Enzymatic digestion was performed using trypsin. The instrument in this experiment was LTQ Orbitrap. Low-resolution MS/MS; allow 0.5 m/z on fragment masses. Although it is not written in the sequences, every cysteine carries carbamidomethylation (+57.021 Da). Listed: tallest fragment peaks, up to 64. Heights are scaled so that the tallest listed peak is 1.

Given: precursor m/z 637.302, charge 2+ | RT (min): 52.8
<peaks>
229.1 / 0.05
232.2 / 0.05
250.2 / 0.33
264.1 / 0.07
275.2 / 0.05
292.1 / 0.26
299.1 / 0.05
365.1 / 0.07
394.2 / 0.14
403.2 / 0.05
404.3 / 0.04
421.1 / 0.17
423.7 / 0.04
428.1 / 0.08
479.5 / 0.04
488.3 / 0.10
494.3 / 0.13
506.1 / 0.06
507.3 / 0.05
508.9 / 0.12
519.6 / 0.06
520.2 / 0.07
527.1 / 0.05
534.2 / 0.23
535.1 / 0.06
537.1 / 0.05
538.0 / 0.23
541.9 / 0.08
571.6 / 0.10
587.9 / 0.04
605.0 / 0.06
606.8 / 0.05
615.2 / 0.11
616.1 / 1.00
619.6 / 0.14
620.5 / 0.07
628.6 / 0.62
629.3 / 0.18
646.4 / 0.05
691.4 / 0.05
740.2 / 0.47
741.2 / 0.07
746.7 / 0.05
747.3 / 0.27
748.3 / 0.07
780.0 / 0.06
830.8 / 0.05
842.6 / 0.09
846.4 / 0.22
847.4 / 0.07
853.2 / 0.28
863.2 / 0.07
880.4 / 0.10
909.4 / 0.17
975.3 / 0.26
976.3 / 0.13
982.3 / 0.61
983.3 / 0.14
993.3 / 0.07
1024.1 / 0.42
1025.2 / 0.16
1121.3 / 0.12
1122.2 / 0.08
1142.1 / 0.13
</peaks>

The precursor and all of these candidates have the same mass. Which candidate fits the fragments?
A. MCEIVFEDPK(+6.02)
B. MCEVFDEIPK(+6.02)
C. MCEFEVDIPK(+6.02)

The answer is A.

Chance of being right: 0.99
Ions assigned: y2-18 (232.2), y2 (250.2), a2 (264.1), b2 (292.1), y3 (365.1), b3-18 (403.2), b3 (421.1), y4 (494.3), a4 (506.1), b4 (534.2), b4 iso1 (535.1), y9^2+ (571.6), b5-18 (615.2), p-18^2+ (628.6), y6 (740.2), y6 iso1 (741.2), y7 (853.2), b7 (909.4), y8 (982.3), y8 iso1 (983.3), b8 (1024.1), b8 iso1 (1025.2), b9 (1121.3), b9 iso1 (1122.2)